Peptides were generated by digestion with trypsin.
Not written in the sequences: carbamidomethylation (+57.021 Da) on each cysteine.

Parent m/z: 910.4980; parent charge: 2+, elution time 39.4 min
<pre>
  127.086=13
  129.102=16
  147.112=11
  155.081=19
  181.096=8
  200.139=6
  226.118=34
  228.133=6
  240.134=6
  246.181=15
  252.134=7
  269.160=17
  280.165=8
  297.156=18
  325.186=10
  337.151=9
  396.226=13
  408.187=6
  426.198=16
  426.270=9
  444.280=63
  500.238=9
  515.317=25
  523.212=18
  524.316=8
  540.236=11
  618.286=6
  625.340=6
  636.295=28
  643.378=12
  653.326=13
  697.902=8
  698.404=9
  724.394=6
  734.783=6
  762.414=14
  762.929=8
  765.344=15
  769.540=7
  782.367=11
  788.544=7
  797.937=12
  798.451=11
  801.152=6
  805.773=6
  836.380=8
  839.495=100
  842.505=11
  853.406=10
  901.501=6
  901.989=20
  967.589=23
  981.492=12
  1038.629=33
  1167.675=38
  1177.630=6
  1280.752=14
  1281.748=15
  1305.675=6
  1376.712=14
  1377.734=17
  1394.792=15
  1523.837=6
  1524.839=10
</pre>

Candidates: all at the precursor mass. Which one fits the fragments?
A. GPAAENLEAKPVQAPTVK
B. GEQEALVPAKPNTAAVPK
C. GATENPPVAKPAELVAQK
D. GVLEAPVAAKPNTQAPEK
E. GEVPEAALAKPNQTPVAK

Select A (GPAAENLEAKPVQAPTVK).

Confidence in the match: very strong, 99%
Peak annotations:
- 147.11: y1+ +K
- 246.18: y2+ +V
- 444.28: y4+ +PT
- 515.32: y5+ +A
- 643.38: y6+ +Q
- 839.50: y8+ +PV
- 967.59: y9+ +K
- 1038.63: y10+ +A
- 1167.68: y11+ +E
- 1280.75: y12+ +L
- 1394.79: y13+ +N
- 697.90: y13++
- 1523.84: y14+ +E
- 762.41: y14++
- 797.94: y15++ +A
- 155.08: b2+ +GP
- 226.12: b3+ +A
- 297.16: b4+ +A
- 426.20: b5+ +E
- 540.24: b6+ +N
- 653.33: b7+ +L
- 782.37: b8+ +E
- 853.41: b9+ +A
- 981.49: b10+ +K
- 1177.63: b12+ +PV
- 1305.68: b13+ +Q
- 1376.71: b14+ +A
- 129.10: y1-H2O+
- 426.27: y4-H2O+
- 408.19: b5-H2O+
- 523.21: b6-NH3+
- 636.30: b7-NH3+
- 765.34: b8-NH3+
- 836.38: b9-NH3+
- 127.09: a2+
- 269.16: a4+
- 901.50: p-H2O++
- 901.99: p-NH3++
- 200.14: AK internal
- 228.13: NL internal
- 240.13: PAA internal
- 325.19: PVQ internal
- 396.23: PVQA internal
- 698.40: y13++ isotope
- 798.45: y15++ isotope
- 1281.75: y12+ isotope
- 1377.73: b14+ isotope
- 1524.84: y14+ isotope